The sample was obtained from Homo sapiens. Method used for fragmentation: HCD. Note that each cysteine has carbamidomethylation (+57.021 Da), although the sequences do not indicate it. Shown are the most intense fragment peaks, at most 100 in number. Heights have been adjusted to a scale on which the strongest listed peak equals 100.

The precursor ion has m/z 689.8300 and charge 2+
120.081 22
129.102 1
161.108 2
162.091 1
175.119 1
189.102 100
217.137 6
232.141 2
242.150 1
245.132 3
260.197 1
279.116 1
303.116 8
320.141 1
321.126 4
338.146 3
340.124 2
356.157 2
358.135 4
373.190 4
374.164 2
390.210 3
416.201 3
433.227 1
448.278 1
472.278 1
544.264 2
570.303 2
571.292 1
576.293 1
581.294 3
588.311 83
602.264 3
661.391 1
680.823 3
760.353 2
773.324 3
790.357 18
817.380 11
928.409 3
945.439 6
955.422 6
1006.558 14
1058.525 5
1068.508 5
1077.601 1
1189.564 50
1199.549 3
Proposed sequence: (ac)-FMIQGGDPTGTGR
Conf.: 0.90
Chemical formula: C58H91N17O20S
Calculated mass: 1377.6347 Da
Intensity explained: 58%
Cleavages seen: 9 of 12
Source protein: Peptidyl-prolyl cis-trans isomerase-like 1 (PPIL1, Q9Y3C6)
Residues: 60-72
Ions assigned: 120.08 [imm F], 162.09 [a(1)], 175.12 [y(1)], 217.14 [internal MI-CO], 232.14 [y(2)], 242.15 [internal IQ], 245.13 [internal MI], 303.12 [b(2)-H2O], 321.13 [b(2)], 358.14 [internal QGGD], 373.19 [internal MIQ], 390.21 [y(4)], 416.20 [b(3)-H2O], 544.26 [b(4)-H2O], 570.30 [y(6)-H2O], 588.31 [y(6)], 602.26 [b(5)-NH3], 680.82 [parent-H2O²⁺], 760.35 [y(8)], 773.32 [b(7)-H2O], 817.38 [y(9)], 928.41 [y(10)-NH3], 945.44 [y(10)], 1058.53 [y(11)], 1189.56 [y(12)]